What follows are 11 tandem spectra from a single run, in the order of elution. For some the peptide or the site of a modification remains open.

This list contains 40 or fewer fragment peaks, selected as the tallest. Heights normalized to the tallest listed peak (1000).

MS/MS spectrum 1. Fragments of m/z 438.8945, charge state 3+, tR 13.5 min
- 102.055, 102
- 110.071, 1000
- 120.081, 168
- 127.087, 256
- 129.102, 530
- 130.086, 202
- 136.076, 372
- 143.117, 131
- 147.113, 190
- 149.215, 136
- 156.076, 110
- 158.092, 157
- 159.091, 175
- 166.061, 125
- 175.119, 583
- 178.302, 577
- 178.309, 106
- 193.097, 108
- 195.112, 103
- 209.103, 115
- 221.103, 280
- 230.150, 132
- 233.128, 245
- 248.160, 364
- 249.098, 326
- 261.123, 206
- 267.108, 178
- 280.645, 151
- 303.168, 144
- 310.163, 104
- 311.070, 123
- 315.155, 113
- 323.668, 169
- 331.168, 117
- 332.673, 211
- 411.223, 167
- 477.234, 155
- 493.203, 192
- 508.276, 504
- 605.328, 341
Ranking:
#1 EHKDSLPPYTK (probable)
Explained intensity: 56%
Bond coverage: 6 of 10
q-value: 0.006
Assigned peaks:
102.06	a1+
110.07	Imm-H
129.10	y1-H2O+
130.09	y1-NH3+
136.08	Imm-Y
147.11	y1+
195.11	int(PP)
230.15	y2-H2O+
233.13	int(PY-CO)
248.16	y2+
249.10	b2-H2O+
261.12	int(PY)
267.11	b2+
303.17	y5++
411.22	y3+
493.20	b4-NH3+
508.28	y4+
605.33	y5+

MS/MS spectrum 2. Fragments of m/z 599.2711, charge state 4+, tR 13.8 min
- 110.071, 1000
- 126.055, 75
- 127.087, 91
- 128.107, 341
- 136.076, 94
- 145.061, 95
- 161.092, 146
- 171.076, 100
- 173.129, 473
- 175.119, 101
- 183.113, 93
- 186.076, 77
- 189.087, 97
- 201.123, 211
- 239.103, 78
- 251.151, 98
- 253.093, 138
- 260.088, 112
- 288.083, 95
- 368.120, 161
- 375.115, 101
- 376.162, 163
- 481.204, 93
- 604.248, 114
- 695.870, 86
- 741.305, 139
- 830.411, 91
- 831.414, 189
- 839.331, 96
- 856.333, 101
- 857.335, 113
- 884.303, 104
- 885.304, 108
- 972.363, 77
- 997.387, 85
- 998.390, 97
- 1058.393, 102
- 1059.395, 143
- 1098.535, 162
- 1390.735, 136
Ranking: not identified

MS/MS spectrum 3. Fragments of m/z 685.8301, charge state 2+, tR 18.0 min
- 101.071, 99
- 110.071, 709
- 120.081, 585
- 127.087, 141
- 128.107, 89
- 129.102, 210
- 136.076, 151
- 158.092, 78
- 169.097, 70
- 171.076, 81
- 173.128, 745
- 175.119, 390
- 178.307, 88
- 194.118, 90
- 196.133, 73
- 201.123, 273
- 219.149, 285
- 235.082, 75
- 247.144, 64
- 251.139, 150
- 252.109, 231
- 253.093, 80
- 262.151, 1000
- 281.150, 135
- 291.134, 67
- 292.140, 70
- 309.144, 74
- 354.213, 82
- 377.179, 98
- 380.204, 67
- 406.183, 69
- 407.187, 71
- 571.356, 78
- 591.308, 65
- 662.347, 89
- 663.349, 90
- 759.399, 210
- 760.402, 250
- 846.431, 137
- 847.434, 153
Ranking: unknown

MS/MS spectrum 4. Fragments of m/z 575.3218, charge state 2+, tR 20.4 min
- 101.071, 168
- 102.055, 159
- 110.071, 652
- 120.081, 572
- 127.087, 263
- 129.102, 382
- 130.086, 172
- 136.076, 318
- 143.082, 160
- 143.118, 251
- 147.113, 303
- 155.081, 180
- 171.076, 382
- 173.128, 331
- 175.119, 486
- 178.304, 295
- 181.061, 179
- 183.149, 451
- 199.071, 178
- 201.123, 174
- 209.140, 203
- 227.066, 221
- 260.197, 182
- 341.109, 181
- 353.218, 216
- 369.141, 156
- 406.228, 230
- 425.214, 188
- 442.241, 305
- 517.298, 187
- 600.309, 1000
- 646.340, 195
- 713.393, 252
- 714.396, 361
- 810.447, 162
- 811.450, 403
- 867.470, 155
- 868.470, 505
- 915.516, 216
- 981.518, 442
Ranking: no peptide assigned

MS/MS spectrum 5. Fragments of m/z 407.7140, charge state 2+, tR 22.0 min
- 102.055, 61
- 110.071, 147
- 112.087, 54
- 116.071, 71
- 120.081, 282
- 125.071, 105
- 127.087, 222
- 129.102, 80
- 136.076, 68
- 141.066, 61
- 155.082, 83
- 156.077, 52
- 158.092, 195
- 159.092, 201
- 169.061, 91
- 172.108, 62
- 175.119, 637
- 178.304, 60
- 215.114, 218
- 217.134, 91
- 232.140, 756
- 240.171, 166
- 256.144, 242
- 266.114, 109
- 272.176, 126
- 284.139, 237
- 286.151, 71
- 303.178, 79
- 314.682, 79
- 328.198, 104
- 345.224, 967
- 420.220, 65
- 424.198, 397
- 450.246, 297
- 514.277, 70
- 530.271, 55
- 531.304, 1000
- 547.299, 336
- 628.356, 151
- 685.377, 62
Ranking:
#1 EGPWLGR (confident)
Explained intensity: 67%
Bond coverage: 6 of 6
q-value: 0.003
Species: Scylla paramamosain
Assigned peaks:
102.06	a1+
112.09	Imm-R-NH3
127.09	int(GP-CO)
155.08	int(GP)
158.09	y1-NH3+
159.09	Imm-W
169.06	b2-H2O+
175.12	y1+
215.11	y2-NH3+
232.14	y2+
256.14	int(PW-CO)
266.11	b3-H2O+
284.14	int(PW)
314.68	y5++
328.20	y3-NH3+
345.22	y3+
514.28	y4-NH3+
531.30	y4+
628.36	y5+
685.38	y6+

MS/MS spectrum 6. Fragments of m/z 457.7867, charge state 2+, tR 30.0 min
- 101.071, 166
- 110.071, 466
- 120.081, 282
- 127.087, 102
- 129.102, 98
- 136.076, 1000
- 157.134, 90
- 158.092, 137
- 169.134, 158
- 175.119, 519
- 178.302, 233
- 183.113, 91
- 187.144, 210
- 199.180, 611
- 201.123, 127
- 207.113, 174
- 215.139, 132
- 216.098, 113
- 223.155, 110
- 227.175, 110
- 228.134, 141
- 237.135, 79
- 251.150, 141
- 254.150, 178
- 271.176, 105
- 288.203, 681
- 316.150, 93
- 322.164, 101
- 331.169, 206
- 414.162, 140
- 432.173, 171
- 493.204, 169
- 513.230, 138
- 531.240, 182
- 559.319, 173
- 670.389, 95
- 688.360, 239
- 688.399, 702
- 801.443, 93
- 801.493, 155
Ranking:
#1 IIGTLLER (possible)
Assigned peaks:
158.09	y1-NH3+
175.12	y1+
199.18	a2+
227.18	b2+
670.39	y6-H2O+
688.40	y6+
801.49	y7+

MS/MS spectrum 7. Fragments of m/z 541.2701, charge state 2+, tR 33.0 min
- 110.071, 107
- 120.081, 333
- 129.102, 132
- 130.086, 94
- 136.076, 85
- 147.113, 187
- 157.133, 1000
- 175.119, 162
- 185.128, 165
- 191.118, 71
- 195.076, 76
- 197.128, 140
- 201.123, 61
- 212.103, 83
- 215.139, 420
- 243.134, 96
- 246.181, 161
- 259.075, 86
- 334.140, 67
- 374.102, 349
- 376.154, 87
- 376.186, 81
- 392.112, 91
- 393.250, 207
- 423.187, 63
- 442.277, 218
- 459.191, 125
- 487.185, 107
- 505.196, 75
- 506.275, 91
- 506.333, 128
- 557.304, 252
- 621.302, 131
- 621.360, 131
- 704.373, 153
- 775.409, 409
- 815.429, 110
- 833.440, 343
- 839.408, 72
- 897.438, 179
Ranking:
#1 EIAFDAIM[Oxidation]R (likely)
Assigned peaks:
120.08	Imm-F
175.12	y1+
215.14	a2+
243.13	b2+
442.28	y4-CH4SO+
506.28	y4+
557.30	y5-CH4SO+
621.30	y5+
704.37	y6-CH4SO+
775.41	y7-CH4SO+
839.41	y7+

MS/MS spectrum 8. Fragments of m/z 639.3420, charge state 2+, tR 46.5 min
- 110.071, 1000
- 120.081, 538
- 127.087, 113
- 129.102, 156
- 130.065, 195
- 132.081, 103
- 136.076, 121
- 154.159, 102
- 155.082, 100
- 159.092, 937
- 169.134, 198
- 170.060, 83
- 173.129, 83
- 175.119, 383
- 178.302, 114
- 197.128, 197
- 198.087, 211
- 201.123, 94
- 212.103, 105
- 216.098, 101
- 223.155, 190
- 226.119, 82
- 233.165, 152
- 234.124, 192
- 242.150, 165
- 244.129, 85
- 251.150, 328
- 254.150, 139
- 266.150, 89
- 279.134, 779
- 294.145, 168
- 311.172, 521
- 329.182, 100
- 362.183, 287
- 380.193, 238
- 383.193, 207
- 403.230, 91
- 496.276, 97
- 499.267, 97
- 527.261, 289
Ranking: not identified

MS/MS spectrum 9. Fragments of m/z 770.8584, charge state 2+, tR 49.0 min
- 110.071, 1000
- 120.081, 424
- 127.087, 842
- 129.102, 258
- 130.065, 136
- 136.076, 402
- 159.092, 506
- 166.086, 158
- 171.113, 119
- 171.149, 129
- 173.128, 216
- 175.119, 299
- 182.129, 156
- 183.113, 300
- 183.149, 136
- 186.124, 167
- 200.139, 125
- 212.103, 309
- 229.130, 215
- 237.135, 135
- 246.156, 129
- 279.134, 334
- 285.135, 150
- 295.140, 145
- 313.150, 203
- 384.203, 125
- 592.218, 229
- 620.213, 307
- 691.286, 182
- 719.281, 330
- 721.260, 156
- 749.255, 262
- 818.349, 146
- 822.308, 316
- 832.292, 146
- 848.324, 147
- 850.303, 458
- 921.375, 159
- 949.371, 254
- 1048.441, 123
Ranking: none found

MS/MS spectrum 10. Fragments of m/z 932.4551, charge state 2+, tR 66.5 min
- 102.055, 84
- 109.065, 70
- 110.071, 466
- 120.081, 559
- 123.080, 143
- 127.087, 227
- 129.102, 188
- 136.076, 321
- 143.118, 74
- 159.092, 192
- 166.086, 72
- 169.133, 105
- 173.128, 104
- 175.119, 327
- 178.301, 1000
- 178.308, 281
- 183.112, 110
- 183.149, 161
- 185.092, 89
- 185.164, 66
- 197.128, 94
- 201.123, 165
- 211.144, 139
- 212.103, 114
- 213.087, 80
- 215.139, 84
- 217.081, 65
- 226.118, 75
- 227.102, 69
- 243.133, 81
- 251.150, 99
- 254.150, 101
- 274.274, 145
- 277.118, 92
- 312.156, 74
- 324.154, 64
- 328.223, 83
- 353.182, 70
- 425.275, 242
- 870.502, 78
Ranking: no peptide assigned

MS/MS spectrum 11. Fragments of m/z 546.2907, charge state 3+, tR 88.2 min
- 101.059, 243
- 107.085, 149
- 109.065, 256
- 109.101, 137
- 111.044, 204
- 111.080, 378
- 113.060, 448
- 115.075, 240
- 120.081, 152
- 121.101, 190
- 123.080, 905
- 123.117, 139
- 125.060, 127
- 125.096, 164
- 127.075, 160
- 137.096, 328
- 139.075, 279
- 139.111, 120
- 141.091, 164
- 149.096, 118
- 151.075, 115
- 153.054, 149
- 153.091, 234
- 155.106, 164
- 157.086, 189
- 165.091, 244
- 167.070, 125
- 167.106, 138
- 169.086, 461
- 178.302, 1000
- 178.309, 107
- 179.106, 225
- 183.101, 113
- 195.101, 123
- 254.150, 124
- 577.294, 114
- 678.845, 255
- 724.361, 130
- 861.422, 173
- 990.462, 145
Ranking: unassigned

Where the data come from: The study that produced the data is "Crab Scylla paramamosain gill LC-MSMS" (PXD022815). This sample is of Scylla paramamosain origin. Proteins were proteolysed with trypsin. Which instrument and fragmentation? Orbitrap Fusion Lumos and HCD.